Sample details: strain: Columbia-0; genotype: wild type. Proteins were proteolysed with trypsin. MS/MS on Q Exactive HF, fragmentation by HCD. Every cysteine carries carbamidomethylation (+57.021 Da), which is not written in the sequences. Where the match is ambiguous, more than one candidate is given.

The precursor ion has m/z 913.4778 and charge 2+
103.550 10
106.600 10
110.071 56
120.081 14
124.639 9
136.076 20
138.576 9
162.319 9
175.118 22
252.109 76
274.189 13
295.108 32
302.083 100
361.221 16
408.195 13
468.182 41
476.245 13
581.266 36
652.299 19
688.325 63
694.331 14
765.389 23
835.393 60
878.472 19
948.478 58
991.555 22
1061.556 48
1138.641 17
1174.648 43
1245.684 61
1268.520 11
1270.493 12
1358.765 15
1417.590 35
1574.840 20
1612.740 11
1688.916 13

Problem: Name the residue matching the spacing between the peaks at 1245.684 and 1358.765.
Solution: The gap equals 113.081 and corresponds to leucine or isoleucine (L/I), which has a residue mass of 113.084.

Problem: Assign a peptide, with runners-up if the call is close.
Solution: HNSEIALLLFPDDVSR
Match probability: 0.99

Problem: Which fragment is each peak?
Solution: 110.071 H immonium | 120.081 F immonium | 175.118 y1 | 252.109 b2 | 361.221 y3 | 468.182 b4 | 476.245 y4 | 581.266 b5 | 652.299 b6 | 688.325 y6 | 765.389 b7 | 835.393 y7 | 878.472 b8 | 948.478 y8 | 991.555 b9 | 1061.556 y9 | 1174.648 y10 | 1245.684 y11 | 1358.765 y12 | 1574.840 y14